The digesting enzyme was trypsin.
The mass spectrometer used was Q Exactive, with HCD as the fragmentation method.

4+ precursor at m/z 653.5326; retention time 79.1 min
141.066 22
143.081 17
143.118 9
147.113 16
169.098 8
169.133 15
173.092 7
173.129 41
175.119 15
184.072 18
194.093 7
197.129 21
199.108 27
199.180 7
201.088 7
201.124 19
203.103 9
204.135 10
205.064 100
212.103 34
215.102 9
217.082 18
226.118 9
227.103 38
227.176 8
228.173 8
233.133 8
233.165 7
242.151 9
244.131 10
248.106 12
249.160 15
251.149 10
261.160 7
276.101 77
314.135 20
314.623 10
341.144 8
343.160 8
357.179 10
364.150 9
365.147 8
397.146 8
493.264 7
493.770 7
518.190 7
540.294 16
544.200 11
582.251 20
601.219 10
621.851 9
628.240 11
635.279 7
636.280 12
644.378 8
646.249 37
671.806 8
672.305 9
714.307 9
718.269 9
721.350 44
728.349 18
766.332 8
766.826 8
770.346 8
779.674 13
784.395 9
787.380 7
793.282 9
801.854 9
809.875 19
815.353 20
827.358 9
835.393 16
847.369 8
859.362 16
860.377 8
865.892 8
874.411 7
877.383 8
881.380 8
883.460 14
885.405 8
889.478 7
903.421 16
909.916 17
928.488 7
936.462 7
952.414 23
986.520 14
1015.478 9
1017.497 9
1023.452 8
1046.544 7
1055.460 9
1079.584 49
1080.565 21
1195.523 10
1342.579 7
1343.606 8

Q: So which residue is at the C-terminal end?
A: S (serine).

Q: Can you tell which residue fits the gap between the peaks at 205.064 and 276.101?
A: The step is 71.037; alanine (A) has residue mass 71.037 and matches it.

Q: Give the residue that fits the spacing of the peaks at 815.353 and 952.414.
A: Delta = 137.061; match: histidine (H) (residue mass 137.059).

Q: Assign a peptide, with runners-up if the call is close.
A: M(ox)GAPESGM(ox)AEYLFDKHTLGHGDES
Est. probability: 0.99

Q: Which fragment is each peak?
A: 544.200 (y5) | 601.219 (y6) | 714.307 (y7) | 815.353 (y8) | 952.414 (y9) | 1195.523 (y11) | 671.806 (y12²⁺) | 728.349 (y13²⁺) | 809.875 (y14²⁺) | 874.411 (y15²⁺) | 909.916 (y16²⁺) | 1055.460 (y19²⁺) | 205.064 (b2) | 276.101 (b3) | 646.249 (b7) | 793.282 (b8) | 217.082 (y2-H2O) | 865.892 (y15-NH3²⁺) | 141.066 (b2-CH4SO) | 212.103 (b3-CH4SO) | 582.251 (b7-CH4SO) | 628.240 (b7-H2O) | 248.106 (a3) | 226.118 (int. GAP) | 314.135 (int. PES) | 364.150 (int. AEY) | 518.190 (int. PESGM(ox)) | 672.305 (y12²⁺ iso1)

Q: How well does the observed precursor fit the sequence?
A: The computed m/z is 653.5323; the error is therefore +0.4 ppm.